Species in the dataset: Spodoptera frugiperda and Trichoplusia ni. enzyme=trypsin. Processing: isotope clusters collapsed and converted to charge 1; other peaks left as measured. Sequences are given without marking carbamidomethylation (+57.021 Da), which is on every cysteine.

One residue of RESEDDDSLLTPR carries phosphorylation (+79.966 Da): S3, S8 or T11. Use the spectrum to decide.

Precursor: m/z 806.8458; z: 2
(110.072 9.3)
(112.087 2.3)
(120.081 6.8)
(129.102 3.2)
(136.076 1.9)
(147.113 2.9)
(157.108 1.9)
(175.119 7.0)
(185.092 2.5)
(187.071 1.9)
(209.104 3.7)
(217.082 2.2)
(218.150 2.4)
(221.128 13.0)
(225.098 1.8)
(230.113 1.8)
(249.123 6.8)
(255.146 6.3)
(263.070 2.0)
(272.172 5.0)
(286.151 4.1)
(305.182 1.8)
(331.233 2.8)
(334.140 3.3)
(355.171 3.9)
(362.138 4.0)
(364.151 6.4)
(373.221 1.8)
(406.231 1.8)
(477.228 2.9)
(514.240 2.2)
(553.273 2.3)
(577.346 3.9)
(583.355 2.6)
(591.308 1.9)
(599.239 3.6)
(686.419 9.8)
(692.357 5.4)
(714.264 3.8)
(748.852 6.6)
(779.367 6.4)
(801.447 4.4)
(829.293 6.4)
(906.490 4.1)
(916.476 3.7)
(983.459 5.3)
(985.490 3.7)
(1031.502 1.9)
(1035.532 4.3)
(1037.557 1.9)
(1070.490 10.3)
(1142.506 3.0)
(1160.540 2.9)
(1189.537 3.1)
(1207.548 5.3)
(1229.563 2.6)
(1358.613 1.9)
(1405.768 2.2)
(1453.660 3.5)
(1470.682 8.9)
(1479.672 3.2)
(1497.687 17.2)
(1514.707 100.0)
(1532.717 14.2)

The location is S3: RES(+79.97)EDDDSLLTPR. The fragment evidence, y6 at 686.419, y7 at 801.447 and y8 at 916.476, agrees with S3 but not with S8. Ion(s) y6 at 686.419, y7 at 801.447 and y8 at 916.476: match for S3, no match for T11.

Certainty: 0.99
Peaks accounted for: 112.087 [immonium R-NH3] | 157.108 [y1-H2O] | 175.119 [y1] | 255.146 [y2-NH3] | 272.172 [y2] | 286.151 [b2] | 355.171 [b3-H3PO4] | 373.221 [y3] | 599.239 [b5-H3PO4] | 686.419 [y6] | 714.264 [b6-H3PO4] | 801.447 [y7] | 829.293 [b7-H3PO4] | 916.476 [y8] | 1031.502 [y9] | 1142.506 [b10-H3PO4] | 1160.540 [y10] | 1229.563 [y11-H3PO4] | 1358.613 [y12-H3PO4]